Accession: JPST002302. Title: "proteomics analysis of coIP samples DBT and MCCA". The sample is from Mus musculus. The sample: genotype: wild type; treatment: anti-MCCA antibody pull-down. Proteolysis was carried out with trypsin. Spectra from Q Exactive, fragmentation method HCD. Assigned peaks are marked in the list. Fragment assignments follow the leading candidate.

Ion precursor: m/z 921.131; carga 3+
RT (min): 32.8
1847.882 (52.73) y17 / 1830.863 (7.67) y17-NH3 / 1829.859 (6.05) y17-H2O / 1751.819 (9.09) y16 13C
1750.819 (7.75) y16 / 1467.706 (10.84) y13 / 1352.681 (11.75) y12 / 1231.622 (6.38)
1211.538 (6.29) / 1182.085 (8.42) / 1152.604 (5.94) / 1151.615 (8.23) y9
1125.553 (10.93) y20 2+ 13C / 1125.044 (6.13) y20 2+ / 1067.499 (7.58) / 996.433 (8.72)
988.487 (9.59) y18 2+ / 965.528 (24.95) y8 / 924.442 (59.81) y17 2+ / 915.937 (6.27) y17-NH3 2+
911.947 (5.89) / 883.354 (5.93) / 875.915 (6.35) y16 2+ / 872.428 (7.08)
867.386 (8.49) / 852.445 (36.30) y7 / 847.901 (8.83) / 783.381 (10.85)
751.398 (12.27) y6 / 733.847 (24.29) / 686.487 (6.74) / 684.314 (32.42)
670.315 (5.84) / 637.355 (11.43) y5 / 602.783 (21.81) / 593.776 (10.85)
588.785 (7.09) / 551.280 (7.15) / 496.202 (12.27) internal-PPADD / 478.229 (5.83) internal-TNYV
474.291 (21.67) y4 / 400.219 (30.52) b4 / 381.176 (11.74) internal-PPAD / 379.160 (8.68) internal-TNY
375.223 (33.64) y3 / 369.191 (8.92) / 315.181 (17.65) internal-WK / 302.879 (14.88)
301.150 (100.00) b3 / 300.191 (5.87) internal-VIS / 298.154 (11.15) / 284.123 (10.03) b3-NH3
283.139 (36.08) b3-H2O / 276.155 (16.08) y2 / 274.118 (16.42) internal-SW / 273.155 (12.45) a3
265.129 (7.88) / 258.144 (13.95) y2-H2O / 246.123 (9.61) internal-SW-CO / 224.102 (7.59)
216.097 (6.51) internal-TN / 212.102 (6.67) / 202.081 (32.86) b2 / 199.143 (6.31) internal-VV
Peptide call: NSVVISWKPPADDGGSWITNYVVEK (0.99)
Mods: none; Chemical formula: C126H189N31O39; Intensity explained: 73%; Bond coverage: 17 of 24; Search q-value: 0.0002; Measured neutral mass: 2760.371 Da